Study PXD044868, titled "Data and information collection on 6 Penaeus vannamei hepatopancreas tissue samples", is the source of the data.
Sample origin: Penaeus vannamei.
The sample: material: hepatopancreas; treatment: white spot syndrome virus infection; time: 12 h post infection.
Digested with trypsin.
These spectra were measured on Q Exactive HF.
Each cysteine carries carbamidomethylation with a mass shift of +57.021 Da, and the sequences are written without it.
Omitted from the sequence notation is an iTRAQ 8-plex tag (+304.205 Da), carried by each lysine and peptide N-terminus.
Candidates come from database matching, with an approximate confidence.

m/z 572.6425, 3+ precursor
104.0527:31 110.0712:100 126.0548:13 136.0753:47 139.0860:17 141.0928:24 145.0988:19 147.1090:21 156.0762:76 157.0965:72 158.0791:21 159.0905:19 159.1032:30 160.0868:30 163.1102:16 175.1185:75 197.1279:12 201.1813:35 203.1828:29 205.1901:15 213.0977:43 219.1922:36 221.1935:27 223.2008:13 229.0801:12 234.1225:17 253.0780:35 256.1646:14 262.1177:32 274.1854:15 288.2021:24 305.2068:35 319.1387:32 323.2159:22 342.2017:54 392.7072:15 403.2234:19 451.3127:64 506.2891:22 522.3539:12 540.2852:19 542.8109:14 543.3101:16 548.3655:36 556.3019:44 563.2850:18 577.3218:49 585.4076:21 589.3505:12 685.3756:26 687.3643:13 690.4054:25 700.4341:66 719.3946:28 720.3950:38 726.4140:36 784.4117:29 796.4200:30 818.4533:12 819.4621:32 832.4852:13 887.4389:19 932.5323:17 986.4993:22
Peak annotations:
175.1185  y1 +R
403.2234  y3 +ID
540.2852  y4 +H
687.3643  y5 +F
784.4117  y6 +P
392.7072  y6^2+
506.2891  b3 +GSG
577.3218  b4 +A
690.4054  b5 +L
818.4533  b7 +AG
256.1646  int(ALA)
110.0712  Imm-H
Peptide candidates:
* GSGALAGNPFHIDR - 0.99
Elemental formula: C68[13C]7H118N23[15N]O22
Calculated monoisotopic mass: 1714.9058 Da
Mass error: -0.1 ppm
Share of listed intensity explained: 21%
Bond coverage: 9 of 13
Observed mass: 1714.906 Da